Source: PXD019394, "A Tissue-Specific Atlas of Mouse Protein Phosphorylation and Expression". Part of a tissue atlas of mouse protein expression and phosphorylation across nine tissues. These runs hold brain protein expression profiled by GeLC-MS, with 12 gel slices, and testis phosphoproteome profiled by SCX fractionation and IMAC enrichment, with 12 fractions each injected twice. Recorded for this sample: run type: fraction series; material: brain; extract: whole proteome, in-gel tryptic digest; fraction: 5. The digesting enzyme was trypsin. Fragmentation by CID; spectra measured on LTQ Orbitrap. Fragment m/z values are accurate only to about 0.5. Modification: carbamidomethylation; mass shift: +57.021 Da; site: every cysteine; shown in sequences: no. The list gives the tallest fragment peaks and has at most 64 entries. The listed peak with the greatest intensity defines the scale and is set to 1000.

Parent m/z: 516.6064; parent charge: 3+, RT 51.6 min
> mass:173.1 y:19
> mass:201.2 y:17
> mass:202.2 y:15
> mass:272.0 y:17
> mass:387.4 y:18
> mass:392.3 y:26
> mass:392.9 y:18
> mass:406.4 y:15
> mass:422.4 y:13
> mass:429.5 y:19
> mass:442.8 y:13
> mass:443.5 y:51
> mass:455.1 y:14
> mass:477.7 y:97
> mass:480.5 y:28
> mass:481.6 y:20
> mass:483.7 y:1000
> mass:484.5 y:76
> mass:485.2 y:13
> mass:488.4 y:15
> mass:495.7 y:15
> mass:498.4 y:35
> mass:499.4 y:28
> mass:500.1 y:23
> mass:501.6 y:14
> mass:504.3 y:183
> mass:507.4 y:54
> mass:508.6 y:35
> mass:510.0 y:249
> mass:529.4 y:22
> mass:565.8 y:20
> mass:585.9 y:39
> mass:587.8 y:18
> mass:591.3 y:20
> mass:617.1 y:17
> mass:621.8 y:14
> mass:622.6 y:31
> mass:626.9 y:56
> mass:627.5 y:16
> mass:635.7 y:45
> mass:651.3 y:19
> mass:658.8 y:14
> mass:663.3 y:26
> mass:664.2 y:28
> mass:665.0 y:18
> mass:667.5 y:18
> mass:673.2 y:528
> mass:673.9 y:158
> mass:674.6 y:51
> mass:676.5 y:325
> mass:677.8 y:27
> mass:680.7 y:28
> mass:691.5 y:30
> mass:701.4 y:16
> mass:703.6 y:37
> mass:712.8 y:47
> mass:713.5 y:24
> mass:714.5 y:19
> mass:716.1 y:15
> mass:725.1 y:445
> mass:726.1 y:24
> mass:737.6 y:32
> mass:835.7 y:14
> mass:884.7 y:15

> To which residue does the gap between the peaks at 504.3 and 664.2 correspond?
The gap is 159.9, which matches cysteine (C) with carbamidomethylation, residue mass 160.0.

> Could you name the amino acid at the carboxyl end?
Lysine, i.e. K.

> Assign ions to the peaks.
y4: 480.5
y13+++: 483.7
b5: 504.3
y11++: 626.9
b6: 664.2
y12++: 676.5
y13++: 725.1
y7: 737.6

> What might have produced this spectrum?
VPVAHCFGSLGLYK (0.99)

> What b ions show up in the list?
b5 and b6.

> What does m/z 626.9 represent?
m/z 626.9: y11++, the last 11 residues (AHCFGSLGLYK), charge 2+.

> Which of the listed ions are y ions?
y4, y7, y11, y12 and y13.